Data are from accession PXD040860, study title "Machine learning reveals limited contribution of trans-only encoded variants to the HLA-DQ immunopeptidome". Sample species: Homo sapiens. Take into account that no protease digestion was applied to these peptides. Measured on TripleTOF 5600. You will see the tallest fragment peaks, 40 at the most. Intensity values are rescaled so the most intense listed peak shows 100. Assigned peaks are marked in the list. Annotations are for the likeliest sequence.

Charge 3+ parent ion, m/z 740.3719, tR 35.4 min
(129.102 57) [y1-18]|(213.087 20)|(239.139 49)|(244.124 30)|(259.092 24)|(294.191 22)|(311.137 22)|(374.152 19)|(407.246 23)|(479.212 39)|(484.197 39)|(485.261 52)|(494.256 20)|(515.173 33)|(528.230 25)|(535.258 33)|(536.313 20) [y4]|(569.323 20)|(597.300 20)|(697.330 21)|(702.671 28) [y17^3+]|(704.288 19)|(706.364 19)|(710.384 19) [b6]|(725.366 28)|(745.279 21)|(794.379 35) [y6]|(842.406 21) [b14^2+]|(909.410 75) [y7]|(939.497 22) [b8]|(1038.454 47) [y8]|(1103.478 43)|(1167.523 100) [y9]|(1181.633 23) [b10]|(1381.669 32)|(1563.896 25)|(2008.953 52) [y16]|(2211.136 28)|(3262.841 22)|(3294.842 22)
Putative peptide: LPEQEIKTLEEDEEELFK (90%)
PTMs: none
Mass error: +2.1 ppm
Matched intensity: 39%
Bonds covered: 9 of 17
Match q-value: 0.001
Source protein: Ran-specific GTPase-activating protein (RANBP1, P43487)
Protein positions: 33-50
Protein's organism: Homo sapiens
Measured neutral mass: 2218.094 Da